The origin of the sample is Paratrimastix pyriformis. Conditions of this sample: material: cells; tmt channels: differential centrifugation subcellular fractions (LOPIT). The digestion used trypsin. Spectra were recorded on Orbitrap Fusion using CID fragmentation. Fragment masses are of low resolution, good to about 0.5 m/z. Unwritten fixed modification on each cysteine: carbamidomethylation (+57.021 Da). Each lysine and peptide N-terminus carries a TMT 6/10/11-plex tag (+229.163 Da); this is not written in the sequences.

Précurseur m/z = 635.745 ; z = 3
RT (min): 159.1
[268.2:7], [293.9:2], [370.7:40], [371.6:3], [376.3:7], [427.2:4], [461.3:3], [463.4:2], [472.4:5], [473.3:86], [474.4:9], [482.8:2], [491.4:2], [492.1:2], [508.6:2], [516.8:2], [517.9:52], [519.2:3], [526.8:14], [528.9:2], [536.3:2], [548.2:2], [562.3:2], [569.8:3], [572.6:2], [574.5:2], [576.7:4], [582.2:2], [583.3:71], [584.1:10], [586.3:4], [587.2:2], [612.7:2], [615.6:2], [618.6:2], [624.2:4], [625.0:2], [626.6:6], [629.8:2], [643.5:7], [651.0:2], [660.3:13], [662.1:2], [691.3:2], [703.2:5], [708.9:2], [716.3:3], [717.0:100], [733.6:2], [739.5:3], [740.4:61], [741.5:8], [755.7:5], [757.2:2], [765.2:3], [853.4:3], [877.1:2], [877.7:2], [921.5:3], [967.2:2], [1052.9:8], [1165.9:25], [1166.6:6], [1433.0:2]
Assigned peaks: 376.3 is y1, 473.3 is y2, 586.3 is y3, 293.9 is y3++, 643.5 is y4, 740.4 is y5, 370.7 is y5++, 853.4 is y6, 755.7 is b5, 526.8 is b8++, 1165.9 is b9, 583.3 is b9++, 1433.0 is b12, 717.0 is b12++, 921.5 is b7-H2O, 461.3 is b7-H2O++, 517.9 is b8-H2O++, 574.5 is b9-H2O++, 660.3 is b11++ or y11-H2O++, 474.4 is y2 M+1, 741.5 is y5 M+1
Ranking:
1) LLLDAPSILPGLPK (prob. 99%)
Monoisotopic mass: 1904.2116 Da
Explained intensity: 81%
Cleavages seen: 7 of 13
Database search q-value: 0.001
From protein: WASH complex subunit 1 (PAPYR_2012, A0ABQ8UQK8)
Species: Paratrimastix pyriformis
Precursor neutral mass: 1904.213 Da
Order taken from the database: L1-A5, P6-I8